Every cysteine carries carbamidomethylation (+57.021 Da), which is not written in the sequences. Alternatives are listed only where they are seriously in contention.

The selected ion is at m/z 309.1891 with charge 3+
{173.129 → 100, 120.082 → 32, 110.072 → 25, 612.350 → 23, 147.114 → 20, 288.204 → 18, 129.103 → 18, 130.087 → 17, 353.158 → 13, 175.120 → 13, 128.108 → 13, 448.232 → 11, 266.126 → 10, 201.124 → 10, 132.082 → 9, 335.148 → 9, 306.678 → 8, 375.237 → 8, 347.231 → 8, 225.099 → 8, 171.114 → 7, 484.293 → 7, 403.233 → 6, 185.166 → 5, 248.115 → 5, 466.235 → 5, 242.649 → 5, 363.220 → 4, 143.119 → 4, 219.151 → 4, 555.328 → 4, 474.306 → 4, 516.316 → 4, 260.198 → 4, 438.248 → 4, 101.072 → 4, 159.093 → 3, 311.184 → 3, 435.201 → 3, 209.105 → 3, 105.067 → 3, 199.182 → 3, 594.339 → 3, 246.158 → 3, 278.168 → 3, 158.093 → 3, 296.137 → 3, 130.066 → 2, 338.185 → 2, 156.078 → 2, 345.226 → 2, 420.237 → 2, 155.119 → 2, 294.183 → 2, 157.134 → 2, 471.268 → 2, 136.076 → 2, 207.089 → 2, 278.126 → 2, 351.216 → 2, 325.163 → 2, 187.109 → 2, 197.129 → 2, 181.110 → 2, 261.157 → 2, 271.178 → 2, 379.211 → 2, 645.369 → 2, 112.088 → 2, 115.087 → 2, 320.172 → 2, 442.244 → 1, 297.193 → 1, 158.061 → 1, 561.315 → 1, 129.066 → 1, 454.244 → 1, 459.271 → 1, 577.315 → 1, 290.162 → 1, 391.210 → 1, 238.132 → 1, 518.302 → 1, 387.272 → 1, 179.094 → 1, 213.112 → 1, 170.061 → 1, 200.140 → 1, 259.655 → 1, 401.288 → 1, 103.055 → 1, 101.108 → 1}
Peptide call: SILGAHSIK (prob. 99%)
Mods: none | Precursor error: +6.7 ppm | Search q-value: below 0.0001
Ion assignments: 173.129 [a2], 110.072 [imm(H)], 612.350 [y6], 147.114 [y1], 129.103 [y1-H2O], 130.087 [y1-NH3], 353.158 [internal GAHS], 266.126 [internal GAH], 201.124 [b2], 306.678 [y6++], 347.231 [y3], 225.099 [internal HS], 171.114 [internal LG], 484.293 [y4], 242.649 [y4++], 363.220 [y7++], 143.119 [internal LG-CO], 555.328 [y5], 260.198 [y2], 101.072 [internal GA-CO], 209.105 [internal AH], 594.339 [y6-H2O], 278.168 [y5++], 296.137 [internal AHS], 338.185 [internal HSI], 207.089 [internal HS-H2O], 278.126 [internal AHS-H2O], 181.110 [internal AH-CO], 379.211 [internal LGAH], 320.172 [internal HSI-H2O], 561.315 [b6-H2O], 129.066 [internal GA], 101.108 [imm(K)]

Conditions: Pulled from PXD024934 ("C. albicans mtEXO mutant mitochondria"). The sample was obtained from Candida albicans. The study examines how loss of the main mitochondrial RNA-degrading complex (mtEXO) changes the mitochondrial proteome of Candida albicans. Proteins from mitochondria isolated from mutant and control strains were compared by LC-MS/MS. Sample conditions: material: isolated mitochondria; extract: FASP trypsin digest. Cleavage enzyme: trypsin. Note that the data were acquired on LTQ Orbitrap Elite with HCD fragmentation.